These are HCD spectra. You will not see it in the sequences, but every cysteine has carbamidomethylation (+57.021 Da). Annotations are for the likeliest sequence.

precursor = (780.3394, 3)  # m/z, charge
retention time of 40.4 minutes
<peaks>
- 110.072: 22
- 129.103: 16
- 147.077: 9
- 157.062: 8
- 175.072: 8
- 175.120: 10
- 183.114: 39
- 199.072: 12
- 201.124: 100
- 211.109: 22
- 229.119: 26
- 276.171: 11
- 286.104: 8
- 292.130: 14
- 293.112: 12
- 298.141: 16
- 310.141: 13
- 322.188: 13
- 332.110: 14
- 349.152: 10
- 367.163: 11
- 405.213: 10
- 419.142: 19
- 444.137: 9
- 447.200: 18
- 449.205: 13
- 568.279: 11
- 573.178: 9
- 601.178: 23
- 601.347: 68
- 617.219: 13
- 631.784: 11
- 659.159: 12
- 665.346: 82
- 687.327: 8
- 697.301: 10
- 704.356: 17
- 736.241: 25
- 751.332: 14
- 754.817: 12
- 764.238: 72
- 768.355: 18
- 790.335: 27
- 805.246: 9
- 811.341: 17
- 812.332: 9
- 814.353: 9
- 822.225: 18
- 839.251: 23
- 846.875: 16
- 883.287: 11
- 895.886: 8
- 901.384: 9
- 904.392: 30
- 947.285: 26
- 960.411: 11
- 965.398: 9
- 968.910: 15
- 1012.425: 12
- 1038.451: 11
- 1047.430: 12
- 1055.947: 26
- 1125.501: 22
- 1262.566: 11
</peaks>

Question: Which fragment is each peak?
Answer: {"310.14": "y2", "447.20": "y3", "811.34": "y6", "1125.50": "y9", "1262.57": "y10", "631.78": "y10^2", "697.30": "y11^2", "754.82": "y12^2", "790.34": "y13^2", "846.88": "y14^2", "904.39": "y15^2", "968.91": "y16^2", "1012.43": "y17^2", "1055.95": "y18^2", "229.12": "b2", "292.13": "y2-18", "293.11": "y2-17", "895.89": "y15-17^2", "1047.43": "y18-17^2", "211.11": "b2-18", "298.14": "b3-18", "201.12": "a2", "332.11": "int SED", "419.14": "int SSED", "110.07": "H immonium"}

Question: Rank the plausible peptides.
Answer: EVSSEDIADMHSNLSNYHQY (99%)

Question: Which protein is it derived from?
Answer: Phosphatidylinositol 5-phosphate 4-kinase type-2 gamma (PIP4K2C, Q8TBX8), residues 153 to 172.